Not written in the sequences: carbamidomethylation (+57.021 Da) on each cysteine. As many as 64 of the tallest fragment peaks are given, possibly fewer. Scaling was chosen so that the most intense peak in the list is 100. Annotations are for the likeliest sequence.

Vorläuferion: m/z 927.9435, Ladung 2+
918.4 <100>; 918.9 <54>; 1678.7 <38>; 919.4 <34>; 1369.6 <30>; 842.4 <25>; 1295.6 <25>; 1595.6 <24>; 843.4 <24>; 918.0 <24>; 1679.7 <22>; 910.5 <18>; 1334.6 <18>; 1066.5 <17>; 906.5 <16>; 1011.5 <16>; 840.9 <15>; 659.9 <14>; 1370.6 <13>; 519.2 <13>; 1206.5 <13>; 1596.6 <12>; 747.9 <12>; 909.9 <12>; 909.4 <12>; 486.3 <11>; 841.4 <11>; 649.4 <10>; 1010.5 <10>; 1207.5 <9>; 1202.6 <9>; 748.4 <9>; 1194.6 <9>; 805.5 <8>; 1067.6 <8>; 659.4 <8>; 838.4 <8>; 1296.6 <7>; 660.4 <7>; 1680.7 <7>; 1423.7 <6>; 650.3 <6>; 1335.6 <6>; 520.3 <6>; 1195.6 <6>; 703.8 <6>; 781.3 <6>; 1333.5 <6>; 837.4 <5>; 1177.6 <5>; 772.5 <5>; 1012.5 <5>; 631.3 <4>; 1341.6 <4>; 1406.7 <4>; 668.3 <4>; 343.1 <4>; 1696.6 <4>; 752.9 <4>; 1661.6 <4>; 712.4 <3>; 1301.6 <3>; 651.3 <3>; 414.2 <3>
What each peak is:
343.1 → b3-H2O
414.2 → b4-H2O
486.3 → y4
631.3 → y5-H2O
649.4 → y5
712.4 → y11++
747.9 → y12++
805.5 → y6
840.9 → y13++
906.5 → y7
918.4 → p-H2O++
1066.5 → y8
1067.6 → y8 isotope
1177.6 → y9-NH3
1194.6 → y9
1195.6 → y9 isotope
1206.5 → b10
1207.5 → b10 isotope
1295.6 → y10
1296.6 → y10 isotope
1341.6 → a11
1369.6 → b11
1370.6 → b11 isotope
1406.7 → y11-NH3
1423.7 → y11
1595.6 → b13
1596.6 → b13 isotope
First choice: SSWAQTQCTRYPELK (0.99)
PTMs: only the fixed ones; Molecular formula: C80H123N23O26S; Calculated monoisotopic mass: 1853.8730 Da; Error: -0.3 ppm; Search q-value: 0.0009; Protein's organism: Acidithiobacillus caldus; Observed mass: 1853.872 Da; Stretches of unproven order: P12-E13, L14-K15

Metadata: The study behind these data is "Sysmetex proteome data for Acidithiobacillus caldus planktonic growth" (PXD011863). In terms of species, the sample is from Acidithiobacillus caldus. Sample conditions: material: planktonic cells. The proteins underwent trypsin digestion. The data come from LTQ Orbitrap Elite. The fragment scans are low resolution (about ±0.5 m/z).